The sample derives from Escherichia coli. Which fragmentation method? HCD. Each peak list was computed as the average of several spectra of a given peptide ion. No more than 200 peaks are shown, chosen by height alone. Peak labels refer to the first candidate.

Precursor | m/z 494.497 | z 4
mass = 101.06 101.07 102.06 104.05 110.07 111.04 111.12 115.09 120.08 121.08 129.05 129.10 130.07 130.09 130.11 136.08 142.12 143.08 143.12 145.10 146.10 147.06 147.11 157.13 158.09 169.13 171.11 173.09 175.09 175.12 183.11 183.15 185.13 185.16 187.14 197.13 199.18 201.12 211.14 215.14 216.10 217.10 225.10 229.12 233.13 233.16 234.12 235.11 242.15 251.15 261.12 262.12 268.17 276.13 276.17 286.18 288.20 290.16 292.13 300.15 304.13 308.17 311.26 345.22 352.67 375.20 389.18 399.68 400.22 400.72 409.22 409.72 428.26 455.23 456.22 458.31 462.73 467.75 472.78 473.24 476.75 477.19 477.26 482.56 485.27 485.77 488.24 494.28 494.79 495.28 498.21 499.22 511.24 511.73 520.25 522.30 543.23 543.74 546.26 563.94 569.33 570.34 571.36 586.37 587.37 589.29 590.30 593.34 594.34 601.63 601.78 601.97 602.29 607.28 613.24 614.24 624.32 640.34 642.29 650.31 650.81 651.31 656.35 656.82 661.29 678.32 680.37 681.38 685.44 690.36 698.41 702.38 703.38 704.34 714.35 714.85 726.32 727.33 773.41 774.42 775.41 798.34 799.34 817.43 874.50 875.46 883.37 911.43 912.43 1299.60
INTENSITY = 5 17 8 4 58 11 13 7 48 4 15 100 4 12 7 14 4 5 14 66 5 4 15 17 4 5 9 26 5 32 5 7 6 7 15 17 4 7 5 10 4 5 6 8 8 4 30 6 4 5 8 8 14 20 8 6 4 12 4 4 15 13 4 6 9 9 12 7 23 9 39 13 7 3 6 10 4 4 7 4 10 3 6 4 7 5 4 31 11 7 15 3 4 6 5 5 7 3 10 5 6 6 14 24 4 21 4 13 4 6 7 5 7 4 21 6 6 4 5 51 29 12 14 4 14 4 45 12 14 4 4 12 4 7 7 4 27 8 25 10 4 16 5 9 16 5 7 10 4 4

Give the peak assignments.
101.07 is immonium Q, 102.06 is immonium E, 110.07 is immonium H, 120.08 is immonium F, 121.08 is immonium F isotope, 136.08 is immonium Y, 145.10 is a_2, 146.10 is a_2 isotope, 158.09 is y_1-NH3, 173.09 is b_2, 175.12 is y_1, 268.17 is b_3-H2O, 286.18 is b_3, 300.15 is ALD internal, 389.18 is PYQ internal, 399.68 is y_6 2+, 456.22 is y_7 2+, 511.24 is y_8-H2O 2+, 511.73 is y_8-NH3 2+, 520.25 is y_8 2+, 546.26 is y_4, 563.94 is y_13 3+, 601.63 is y_14 3+, 601.78 is y_9 2+, 601.97 is y_14 3+ isotope, 602.29 is y_9 2+ isotope, 650.31 is y_10 2+, 650.81 is y_10 2+ isotope, 651.31 is y_10 2+ 2nd isotope, 661.29 is y_5, 714.35 is y_11 2+, 714.85 is y_11 2+ isotope, 773.41 is b_7, 774.42 is b_7 isotope, 775.41 is b_7 2nd isotope, 798.34 is y_6, 799.34 is y_6 isotope, 911.43 is y_7, 912.43 is y_7 isotope, 1299.60 is y_10

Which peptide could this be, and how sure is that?
TALDFKPYQLHDQNER [0.99]

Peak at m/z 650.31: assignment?
m/z 650.31 is due to y_10 2+, that is, the last 10 residues (PYQLHDQNER), charge 2+.

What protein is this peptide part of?
Glucose-1-phosphatase (agp, P19926), residues 320 to 335.

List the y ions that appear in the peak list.
y1, y4, y5, y6, y7, y8, y9, y10, y11, y13 and y14.

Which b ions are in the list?
b2, b3 and b7.